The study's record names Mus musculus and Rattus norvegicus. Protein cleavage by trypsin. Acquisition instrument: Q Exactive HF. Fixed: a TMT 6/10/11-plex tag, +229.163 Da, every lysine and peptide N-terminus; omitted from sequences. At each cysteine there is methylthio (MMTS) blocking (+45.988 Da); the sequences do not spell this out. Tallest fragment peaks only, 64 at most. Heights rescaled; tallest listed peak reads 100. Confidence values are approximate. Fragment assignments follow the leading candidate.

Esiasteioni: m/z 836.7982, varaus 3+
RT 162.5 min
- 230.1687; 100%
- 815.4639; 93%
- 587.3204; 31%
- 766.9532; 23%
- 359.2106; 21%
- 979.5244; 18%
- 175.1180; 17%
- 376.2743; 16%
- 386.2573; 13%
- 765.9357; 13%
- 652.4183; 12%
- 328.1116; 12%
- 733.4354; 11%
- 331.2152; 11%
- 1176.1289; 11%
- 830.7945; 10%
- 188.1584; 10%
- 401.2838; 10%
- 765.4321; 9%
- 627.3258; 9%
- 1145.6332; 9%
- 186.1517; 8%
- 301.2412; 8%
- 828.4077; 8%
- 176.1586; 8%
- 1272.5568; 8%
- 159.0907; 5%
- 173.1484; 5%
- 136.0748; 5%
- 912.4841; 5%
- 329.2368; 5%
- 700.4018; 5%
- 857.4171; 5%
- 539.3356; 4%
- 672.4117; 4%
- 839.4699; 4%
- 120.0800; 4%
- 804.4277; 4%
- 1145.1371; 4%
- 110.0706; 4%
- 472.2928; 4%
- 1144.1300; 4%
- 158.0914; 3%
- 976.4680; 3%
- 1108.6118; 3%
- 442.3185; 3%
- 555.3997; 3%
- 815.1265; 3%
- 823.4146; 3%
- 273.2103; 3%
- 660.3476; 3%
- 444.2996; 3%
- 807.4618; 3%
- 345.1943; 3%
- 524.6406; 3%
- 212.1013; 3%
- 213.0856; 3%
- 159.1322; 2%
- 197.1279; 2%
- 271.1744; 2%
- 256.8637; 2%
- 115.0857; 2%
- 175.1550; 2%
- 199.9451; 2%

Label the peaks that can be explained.
- 376.2743: y1 +K
- 539.3356: y2 +Y
- 652.4183: y3 +I
- 979.5244: y6 +PDD
- 766.9532: y9++ +PKV
- 359.2106: b1 +E
- 472.2928: b2 +L
- 587.3204: b3 +D
- 700.4018: b4 +I
- 765.4321: b9++
- 912.4841: b6-CH4SO
- 331.2152: a1
- 444.2996: a2
- 672.4117: a4
- 815.4639: prec-CH4SO+++
- 830.7945: prec-H2O+++
- 328.1116: internal-PDD
- 136.0748: Y immonium
- 230.1687: intact tag
- 765.9357: b9++ isotope

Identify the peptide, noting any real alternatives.
ELDIM(ox)EPKVPDDIYK, high

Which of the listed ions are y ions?
y1, y2, y3, y6 and y9.

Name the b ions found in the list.
b1, b2, b3, b4 and b9.

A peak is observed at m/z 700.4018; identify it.
m/z 700.4018 is due to b4, that is, the first 4 residues (ELDI), charge 1+.